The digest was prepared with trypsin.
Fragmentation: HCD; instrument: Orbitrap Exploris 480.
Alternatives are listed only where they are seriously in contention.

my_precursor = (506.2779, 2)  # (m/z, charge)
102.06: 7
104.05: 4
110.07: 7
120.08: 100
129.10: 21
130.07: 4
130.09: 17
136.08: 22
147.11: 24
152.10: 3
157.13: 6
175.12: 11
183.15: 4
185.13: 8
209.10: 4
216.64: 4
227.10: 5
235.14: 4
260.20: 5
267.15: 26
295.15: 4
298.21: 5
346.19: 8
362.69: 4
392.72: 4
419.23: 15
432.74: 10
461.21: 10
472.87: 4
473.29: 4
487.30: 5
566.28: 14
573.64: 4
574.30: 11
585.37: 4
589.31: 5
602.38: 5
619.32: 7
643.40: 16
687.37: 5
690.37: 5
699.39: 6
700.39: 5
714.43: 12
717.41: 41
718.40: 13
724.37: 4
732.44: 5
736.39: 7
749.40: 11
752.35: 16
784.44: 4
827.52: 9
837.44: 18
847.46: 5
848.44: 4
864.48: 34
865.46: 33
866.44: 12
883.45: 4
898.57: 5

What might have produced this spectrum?
FFDRWLK (very strong, 99%)

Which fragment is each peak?
y1 147.11 | y2 260.20 | y4 602.38 | y5 717.41 | y6 864.48 | y6++ 432.74 | b2 295.15 | b4 566.28 | b5 752.35 | y1-H2O 129.10 | y1-NH3 130.09 | y5-H2O 699.39 | y5-NH3 700.39 | a2 267.15 | immonium F 120.08
Another precursor seems to contribute: IALAGVAGLAR [z=2] - y1 175.12 | b2 185.13 | b3 298.21 | y5 487.30 | y8 714.43 | y9 827.52